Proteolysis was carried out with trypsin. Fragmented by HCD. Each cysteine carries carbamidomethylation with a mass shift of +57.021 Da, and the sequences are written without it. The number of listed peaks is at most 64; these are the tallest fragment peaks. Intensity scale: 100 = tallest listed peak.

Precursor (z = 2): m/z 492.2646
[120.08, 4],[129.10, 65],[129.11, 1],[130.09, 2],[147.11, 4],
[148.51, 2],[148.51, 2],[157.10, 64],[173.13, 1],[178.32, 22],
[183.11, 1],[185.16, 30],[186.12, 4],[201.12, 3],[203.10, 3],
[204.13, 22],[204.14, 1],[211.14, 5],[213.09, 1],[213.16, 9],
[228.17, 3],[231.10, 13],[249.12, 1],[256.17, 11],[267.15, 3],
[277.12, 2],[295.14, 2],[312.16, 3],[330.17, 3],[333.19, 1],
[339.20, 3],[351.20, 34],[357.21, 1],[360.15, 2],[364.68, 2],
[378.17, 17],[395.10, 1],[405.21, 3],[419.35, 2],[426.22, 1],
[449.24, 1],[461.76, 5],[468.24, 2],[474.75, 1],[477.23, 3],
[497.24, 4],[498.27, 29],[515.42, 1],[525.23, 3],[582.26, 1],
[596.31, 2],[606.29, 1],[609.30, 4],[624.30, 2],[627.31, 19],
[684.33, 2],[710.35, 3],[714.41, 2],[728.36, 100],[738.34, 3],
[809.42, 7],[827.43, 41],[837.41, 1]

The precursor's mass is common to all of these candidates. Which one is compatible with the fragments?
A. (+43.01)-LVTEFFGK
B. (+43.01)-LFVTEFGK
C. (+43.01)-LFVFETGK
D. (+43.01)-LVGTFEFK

Answer: A, (+43.01)-LVTEFFGK. Matches among the b and y ions: 12 for A, 6 for B, 5 for C and 7 for D.

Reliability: fairly high, 85%
Peak identities:
m/z 120.08: immonium F
m/z 129.10: a_1
m/z 130.09: y_1-NH3
m/z 147.11: y_1
m/z 157.10: b_1
m/z 173.13: internal VT-CO
m/z 183.11: internal VT-H2O
m/z 186.12: y_2-H2O
m/z 201.12: internal VT
m/z 203.10: internal TE-CO
m/z 204.13: y_2
m/z 213.09: internal TE-H2O
m/z 228.17: a_2
m/z 231.10: internal TE
m/z 249.12: internal EF-CO
m/z 256.17: b_2
m/z 267.15: internal FF-CO
m/z 277.12: internal EF
m/z 295.14: internal FF
m/z 312.16: internal VTE-H2O
m/z 330.17: internal VTE
m/z 333.19: y_3-H2O
m/z 339.20: b_3-H2O
m/z 351.20: y_3
m/z 357.21: b_3
m/z 360.15: internal TEF-H2O
m/z 364.68: y_6 2+
m/z 378.17: internal TEF
m/z 405.21: y_7-H2O 2+
m/z 468.24: b_4-H2O
m/z 477.23: internal VTEF
m/z 498.27: y_4
m/z 525.23: internal TEFF
m/z 609.30: y_5-H2O
m/z 627.31: y_5
m/z 710.35: y_6-H2O
m/z 728.36: y_6
m/z 809.42: y_7-H2O
m/z 827.43: y_7
m/z 837.41: b_7